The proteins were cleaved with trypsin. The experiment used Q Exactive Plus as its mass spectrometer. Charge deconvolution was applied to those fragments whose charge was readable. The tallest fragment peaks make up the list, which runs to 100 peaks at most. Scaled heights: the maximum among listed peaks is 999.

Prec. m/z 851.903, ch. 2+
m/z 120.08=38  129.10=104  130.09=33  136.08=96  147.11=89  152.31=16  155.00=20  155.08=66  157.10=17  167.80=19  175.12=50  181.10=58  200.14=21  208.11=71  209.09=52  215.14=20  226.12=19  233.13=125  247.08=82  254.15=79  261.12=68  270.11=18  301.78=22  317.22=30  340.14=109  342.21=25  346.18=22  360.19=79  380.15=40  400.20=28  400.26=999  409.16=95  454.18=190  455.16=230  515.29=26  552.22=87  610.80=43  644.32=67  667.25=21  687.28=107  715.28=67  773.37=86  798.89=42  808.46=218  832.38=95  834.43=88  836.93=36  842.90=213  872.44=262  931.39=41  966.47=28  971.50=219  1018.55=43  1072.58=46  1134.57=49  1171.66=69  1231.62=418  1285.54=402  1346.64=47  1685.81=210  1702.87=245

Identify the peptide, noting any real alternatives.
{"QPMDPYVVEEDPGVK": 0.99}

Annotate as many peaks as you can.
147.11 → y1
400.26 → y4
515.29 → y5
644.32 → y6
773.37 → y7
872.44 → y8
971.50 → y9
1134.57 → y10
1231.62 → y11
1346.64 → y12
226.12 → b2
129.10 → y1-H2O
130.09 → y1-NH3
208.11 → b2-H2O
209.09 → b2-NH3
340.14 → b3-NH3
454.18 → b4-H2O
455.16 → b4-NH3
552.22 → b5-NH3
715.28 → b6-NH3
1285.54 → b11-H2O
842.90 → precursor-H2O²⁺
155.08 → internal-PG
157.10 → internal-GV
233.13 → internal-PY-CO
247.08 → internal-MD
254.15 → internal-PGV
261.12 → internal-PY
360.19 → internal-PYV
136.08 → imm. Y

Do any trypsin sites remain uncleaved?
Count: 0.